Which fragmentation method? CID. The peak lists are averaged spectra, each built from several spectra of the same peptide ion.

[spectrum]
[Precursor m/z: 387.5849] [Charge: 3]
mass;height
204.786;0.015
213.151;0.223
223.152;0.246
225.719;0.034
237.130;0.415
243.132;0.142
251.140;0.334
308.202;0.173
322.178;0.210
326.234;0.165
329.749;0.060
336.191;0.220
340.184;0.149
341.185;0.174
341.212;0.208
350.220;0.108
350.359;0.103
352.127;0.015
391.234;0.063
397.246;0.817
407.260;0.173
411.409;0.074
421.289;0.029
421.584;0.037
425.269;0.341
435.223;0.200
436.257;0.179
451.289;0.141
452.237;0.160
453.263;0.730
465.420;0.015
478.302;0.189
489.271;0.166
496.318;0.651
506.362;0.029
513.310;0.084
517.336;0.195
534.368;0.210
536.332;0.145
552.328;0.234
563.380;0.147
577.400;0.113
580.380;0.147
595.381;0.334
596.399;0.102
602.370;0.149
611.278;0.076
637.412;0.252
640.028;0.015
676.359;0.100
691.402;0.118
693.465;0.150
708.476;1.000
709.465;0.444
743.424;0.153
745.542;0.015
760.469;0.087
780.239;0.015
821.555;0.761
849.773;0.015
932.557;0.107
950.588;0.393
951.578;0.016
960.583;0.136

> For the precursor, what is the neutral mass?
First m/z − 1.00728, then × 3: 1159.733 Da.

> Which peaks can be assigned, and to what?
708.476	y6
397.246	y3
821.555	y7
453.263	b4
496.318	y4
237.130	internal VH
950.588	y8
425.269	a4
595.381	y5
552.328	internal PEILV
322.178	b3-H2O
478.302	y4-H2O
326.234	internal ILV
340.184	b3
243.132	internal EI
451.289	b8²⁺
350.220	internal VHL
932.557	y8-H2O
951.578	y8 isotope

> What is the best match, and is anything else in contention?
LPEILVVHLK, confident, 99%

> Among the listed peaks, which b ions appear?
b3, b4 and b8.

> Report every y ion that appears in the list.
y3, y4, y5, y6, y7 and y8.

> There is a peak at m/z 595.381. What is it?
The annotation at m/z 595.381 is y5, which stands for the last 5 residues (VVHLK), charge 1+.

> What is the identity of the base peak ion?
Peak at m/z 708.476, assigned y6: the last 6 residues (LVVHLK), charge 1+.